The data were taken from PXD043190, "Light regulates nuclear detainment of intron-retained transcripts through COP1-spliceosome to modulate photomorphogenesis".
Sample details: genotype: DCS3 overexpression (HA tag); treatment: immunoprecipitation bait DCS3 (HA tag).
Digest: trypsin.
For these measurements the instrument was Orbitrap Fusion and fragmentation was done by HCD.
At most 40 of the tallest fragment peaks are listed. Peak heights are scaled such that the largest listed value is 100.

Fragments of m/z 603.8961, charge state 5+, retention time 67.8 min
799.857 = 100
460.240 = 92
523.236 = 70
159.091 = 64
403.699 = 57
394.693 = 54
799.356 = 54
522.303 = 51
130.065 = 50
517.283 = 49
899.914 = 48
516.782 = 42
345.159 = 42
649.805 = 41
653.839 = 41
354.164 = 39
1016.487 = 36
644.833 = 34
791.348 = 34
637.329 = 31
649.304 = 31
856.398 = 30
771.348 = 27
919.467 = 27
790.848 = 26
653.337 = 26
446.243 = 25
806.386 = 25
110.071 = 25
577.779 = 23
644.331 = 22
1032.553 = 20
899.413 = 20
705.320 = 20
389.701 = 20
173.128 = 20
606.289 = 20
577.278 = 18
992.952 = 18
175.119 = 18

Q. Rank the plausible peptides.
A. DRNHPSVIIWSLGNESGHGANHDALYR 0.99

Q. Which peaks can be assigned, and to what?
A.
y1	175.119
y4	522.303
y5	637.329
y9	1016.487
y10++	577.278
y12++	649.304
y15++	799.356
y17++	899.413
b4	523.236
b6++	354.164
b7	806.386
b7++	403.699
b8	919.467
b8++	460.240
b9	1032.553
b9++	516.782
b11++	653.337
y15-NH3++	790.848
b6-H2O++	345.159
b7-H2O++	394.693
b11-H2O++	644.331
Imm-H	110.071
Imm-W	159.091
b9++ isotope	517.283
y10++ isotope	577.779
b11-H2O++ isotope	644.833
y12++ isotope	649.805
b11++ isotope	653.839
y15-NH3++ isotope	791.348
y15++ isotope	799.857